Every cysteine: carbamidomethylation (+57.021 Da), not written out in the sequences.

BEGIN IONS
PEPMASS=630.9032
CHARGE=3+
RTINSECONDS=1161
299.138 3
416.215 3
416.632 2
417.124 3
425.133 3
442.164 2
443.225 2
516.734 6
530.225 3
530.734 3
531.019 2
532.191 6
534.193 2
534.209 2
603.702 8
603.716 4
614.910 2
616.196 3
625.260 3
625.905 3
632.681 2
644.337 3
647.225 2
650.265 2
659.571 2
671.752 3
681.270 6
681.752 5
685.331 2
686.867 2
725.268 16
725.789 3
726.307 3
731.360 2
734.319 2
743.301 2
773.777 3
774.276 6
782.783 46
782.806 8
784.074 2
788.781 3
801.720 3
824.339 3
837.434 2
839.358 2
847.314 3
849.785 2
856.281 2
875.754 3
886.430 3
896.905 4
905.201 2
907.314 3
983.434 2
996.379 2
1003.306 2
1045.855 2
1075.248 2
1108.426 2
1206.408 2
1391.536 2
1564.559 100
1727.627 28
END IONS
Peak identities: {"299.138": "a2+", "416.632": "y6++", "442.164": "b3+", "530.225": "b9++", "532.191": "y4+", "603.702": "y10++", "671.752": "b11-NH3++", "681.752": "y11++", "725.268": "y12++", "773.777": "y13-H2O++", "774.276": "y13-NH3++", "782.783": "y13++", "839.358": "b7+", "849.785": "b14-H2O++", "1206.408": "y10+", "1564.559": "y13+", "1727.627": "y14+"}
Likeliest peptide: YYDSRPGGYGY[Phospho]GY[Phospho]GR
Match confidence: 65%
Next best: YYDSRPGGY[Phospho]GYGY[Phospho]GR (35%)
The fragments leave the site open.
Protein: RNA-binding protein 3 (RBM3, P98179); Position in protein: 117-131; Taxon: Homo sapiens; Precursor neutral mass: 1889.688 Da

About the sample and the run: The origin of the sample is Homo sapiens. The sample: strain: HEK293T; material: cell lysate; extract: TiO2 phosphopeptide enrichment. Digest: trypsin.